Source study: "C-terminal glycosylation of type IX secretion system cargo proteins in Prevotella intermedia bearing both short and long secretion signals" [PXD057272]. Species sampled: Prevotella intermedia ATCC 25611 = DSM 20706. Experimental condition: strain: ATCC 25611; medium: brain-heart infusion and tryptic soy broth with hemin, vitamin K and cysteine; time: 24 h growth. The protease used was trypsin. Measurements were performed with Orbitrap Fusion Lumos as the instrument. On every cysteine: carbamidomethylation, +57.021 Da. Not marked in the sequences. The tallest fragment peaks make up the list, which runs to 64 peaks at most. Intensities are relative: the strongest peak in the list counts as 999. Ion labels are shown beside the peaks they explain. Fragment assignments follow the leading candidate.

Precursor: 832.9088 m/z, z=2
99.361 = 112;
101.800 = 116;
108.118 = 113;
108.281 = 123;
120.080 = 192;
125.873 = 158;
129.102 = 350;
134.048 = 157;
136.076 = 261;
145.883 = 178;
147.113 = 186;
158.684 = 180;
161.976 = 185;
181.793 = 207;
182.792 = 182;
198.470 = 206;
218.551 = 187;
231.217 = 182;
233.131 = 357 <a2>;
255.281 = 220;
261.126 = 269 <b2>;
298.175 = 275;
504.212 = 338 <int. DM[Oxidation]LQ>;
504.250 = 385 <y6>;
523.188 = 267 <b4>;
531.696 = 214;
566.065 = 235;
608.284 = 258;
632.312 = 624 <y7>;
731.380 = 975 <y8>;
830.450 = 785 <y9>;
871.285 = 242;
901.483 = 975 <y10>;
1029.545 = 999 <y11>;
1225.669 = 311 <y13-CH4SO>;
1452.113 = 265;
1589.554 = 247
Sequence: M[Oxidation]LDM[Oxidation]LQAVVQGGTGGR (99%)
Calculated monoisotopic mass: 1663.8022 Da | Share of listed intensity explained: 55% | Residues the ladder does not order: M1-L2, D3-M4, G11-R16